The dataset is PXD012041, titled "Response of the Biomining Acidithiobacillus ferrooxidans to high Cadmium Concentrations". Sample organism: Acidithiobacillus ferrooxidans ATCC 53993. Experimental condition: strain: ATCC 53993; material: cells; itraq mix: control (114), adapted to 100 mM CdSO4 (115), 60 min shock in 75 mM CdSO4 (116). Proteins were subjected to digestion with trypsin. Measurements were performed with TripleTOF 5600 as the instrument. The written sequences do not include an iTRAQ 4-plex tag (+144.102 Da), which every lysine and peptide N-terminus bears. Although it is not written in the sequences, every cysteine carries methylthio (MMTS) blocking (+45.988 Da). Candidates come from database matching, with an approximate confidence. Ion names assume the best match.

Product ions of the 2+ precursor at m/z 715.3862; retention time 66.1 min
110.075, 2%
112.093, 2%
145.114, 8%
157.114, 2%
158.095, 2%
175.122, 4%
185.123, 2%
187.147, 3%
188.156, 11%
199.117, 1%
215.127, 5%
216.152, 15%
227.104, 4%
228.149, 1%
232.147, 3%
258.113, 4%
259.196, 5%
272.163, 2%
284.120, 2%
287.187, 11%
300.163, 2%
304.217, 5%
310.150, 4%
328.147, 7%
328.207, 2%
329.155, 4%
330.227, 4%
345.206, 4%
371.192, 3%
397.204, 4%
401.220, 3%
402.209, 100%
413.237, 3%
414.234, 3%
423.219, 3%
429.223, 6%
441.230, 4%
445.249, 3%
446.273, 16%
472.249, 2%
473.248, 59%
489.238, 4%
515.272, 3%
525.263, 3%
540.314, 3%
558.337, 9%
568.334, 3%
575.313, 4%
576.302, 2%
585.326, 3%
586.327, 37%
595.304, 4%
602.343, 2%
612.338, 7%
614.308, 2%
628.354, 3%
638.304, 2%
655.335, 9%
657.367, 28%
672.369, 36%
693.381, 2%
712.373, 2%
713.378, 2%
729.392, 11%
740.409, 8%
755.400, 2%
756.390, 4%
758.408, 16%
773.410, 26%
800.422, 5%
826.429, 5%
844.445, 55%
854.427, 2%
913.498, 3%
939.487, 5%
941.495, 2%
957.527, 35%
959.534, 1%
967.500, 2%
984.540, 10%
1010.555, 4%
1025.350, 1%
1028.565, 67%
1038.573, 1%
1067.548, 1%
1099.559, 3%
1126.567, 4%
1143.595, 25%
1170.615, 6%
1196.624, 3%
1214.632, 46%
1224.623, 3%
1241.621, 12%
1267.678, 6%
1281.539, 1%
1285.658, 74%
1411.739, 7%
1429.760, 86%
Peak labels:
175.122	y1 +R
446.273	y4 +TIG
575.313	y5 +E
672.369	y6 +P
773.410	y7 +T
844.445	y8 +A
957.527	y9 +L
1028.565	y10 +A
1143.595	y11 +D
1214.632	y12 +A
287.187	b2 +AA
402.209	b3 +D
473.248	b4 +A
586.327	b5 +L
657.367	b6 +A
758.408	b7 +T
158.095	y1-NH3
655.335	y6-NH3
755.400	y7-H2O
756.390	y7-NH3
826.429	y8-H2O
1010.555	y10-H2O
1126.567	y11-NH3
1196.624	y12-H2O
740.409	b7-H2O
1067.548	b10-H2O
445.249	a4
558.337	a5
227.104	int(PE)
328.147	int(TPE)
371.192	int(ADAL)
441.230	int(PETI)
Peptide: AADALATPETIGR [99%]
Modified residues: only the fixed ones
Formula: C58[13C]3H104N17[15N]O21
Precursor error: -8.1 ppm
Explained intensity: 61%
Species: Acidithiobacillus ferrooxidans
Order not fixed by the main ion series: T10-G12